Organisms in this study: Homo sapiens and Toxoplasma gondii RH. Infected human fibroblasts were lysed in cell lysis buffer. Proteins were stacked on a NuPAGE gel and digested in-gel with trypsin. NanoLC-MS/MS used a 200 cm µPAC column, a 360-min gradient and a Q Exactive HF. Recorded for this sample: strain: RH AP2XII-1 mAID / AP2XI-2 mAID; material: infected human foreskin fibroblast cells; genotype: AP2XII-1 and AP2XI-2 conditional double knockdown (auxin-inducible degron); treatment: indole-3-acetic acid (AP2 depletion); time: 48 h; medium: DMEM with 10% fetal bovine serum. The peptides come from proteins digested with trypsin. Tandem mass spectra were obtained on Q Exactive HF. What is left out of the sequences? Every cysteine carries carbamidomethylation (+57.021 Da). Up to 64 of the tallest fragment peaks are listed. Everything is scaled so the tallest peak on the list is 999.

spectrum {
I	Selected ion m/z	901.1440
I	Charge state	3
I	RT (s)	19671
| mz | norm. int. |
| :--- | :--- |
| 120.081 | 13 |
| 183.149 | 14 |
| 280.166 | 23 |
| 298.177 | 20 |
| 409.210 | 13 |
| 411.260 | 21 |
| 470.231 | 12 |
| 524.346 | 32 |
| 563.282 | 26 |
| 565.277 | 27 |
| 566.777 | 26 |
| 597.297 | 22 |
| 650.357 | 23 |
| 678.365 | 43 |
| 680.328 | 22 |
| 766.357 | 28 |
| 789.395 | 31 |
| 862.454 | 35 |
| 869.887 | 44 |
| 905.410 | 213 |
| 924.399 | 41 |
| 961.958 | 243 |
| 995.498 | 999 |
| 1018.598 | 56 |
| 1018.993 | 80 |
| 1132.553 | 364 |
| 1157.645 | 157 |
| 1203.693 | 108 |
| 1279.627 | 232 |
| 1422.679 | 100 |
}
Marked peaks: 680.328: y_6; 995.498: y_9 +PAF; 1132.553: y_10 +H; 566.777: y_10++; 1279.627: y_11 +F; 869.887: y_16++; 905.410: y_17++ +A; 961.958: y_18++ +L; 280.166: int(PSL-H2O); 298.177: int(PSL); 411.260: int(PSLL); 524.346: int(PSLLL); 120.081: imm(F)
Best candidate: IAAPSLLLLASDDAAFHPAFFSSPSR
Estimated probability: 90%
PTMs: none | Molecular formula: C125H189N31O36 | Precursor mass error: +7.0 ppm | Backbone bonds with an ion: 7 of 25 | Measured neutral mass: 2700.410 Da